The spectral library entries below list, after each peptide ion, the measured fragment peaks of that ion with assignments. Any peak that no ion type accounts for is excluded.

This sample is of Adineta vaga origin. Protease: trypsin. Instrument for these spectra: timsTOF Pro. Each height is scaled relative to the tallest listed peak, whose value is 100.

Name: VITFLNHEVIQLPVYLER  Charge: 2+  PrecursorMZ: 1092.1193
557.318	14	y9-NH3++
580.310	12	y4
688.397	28	b6
776.433	100	y6
825.458	20	b7
889.513	40	y7
935.526	16	y15++
954.489	18	b8
986.035	12	y16++
1017.554	18	y8
1053.586	11	b9
1083.604	96	prec-NH3++
1229.718	13	y10
1294.735	21	b11
Match probability: 99%

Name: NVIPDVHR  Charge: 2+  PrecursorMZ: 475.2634
312.169	5	y5++
312.181	2	y2
394.221	2	y3-NH3
411.248	23	y3
449.218	3	int(PDVH)
509.252	1	y4-NH3
526.273	9	y4
606.305	8	y5-NH3
623.328	100	y5
719.383	4	y6-NH3
736.410	36	y6
835.477	3	y7
Match probability: 99%

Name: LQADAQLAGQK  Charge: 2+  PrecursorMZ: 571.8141
242.151	5	b2
258.108	4	int(ADA)
313.185	6	b3
332.192	13	y3
386.170	4	int(QADA)
403.229	20	y4
428.216	3	b4
482.227	5	b5-NH3
499.253	7	b5
499.293	3	y5-NH3
506.263	16	y10-H2O++
506.765	17	y10-NH3++
516.315	19	y5
563.298	4	prec-NH3++
609.289	6	b6-H2O
610.285	16	b6-NH3
627.312	3	b6
627.347	12	y6-NH3
644.371	18	y6
698.384	3	y7-NH3
715.413	22	y7
740.387	3	b7
830.439	46	y8
884.452	7	y9-NH3
901.472	100	y9
1012.502	22	y10-NH3
1029.531	12	y10
Match probability: 99%

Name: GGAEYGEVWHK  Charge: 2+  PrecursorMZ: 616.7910
258.110	4	int(GAE)
266.160	6	y2-H2O
284.172	18	y2
287.135	9	a4
315.132	23	b4
324.143	6	int(WH)
350.135	7	int(EYG)
423.215	4	int(VWH)
452.241	9	y3-H2O
459.725	9	y7++
470.251	33	y3
478.192	8	b5
515.245	18	y8-H2O++
524.251	6	y8++
551.305	4	y4-H2O
552.257	4	int(EVWH)
569.317	34	y4
579.771	4	y10-NH3++
646.249	3	b7-H2O
664.251	4	b7
698.359	14	y5
737.374	5	y6-H2O
755.382	100	y6
918.446	73	y7
1029.475	15	y8-H2O
1047.492	16	y8
Match probability: 99%